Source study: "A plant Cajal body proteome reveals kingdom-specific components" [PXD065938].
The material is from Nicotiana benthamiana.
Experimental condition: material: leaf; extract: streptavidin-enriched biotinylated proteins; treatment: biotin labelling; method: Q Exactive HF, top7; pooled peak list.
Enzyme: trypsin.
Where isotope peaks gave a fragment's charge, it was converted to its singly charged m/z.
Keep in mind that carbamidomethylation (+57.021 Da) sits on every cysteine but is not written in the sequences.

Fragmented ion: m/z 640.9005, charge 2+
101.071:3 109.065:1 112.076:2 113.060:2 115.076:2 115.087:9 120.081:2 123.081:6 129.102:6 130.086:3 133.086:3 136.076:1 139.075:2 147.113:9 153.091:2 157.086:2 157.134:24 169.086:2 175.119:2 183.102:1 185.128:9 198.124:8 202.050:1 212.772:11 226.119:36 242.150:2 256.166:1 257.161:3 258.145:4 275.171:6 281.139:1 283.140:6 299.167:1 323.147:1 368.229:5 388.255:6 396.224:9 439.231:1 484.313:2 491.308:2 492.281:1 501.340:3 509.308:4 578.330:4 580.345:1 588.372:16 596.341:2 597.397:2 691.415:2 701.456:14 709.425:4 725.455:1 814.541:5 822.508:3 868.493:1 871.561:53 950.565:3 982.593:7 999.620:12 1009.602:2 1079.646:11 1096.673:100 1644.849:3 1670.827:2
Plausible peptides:
1) ALPQGLLSLLQK	confident
PTMs: none
Formula: C59H105N15O16
Error: +0.1 ppm
Share of listed intensity explained: 80%
Precursor neutral mass: 1279.786 Da
Order taken from the database: A1-L2
Explained peaks:
101.07,imm Q
129.10,y1-H2O+
130.09,y1-NH3+
147.11,y1+
157.13,a2+
185.13,b2+
198.12,PQ-CO internal
226.12,PQ internal
242.15,LQ internal
257.16,y2-H2O+
258.15,y2-NH3+
275.17,y2+
283.14,PQG internal
388.26,y3+
396.22,LPQG internal
484.31,y4-NH3+
491.31,y9-H2O++
501.34,y4+
509.31,PQGLL internal
580.35,b6+
588.37,y5+
596.34,PQGLLS internal
701.46,y6+
814.54,y7+
871.56,y8+
982.59,y9-NH3+
999.62,y9+
1079.65,y10-NH3+
1096.67,y10+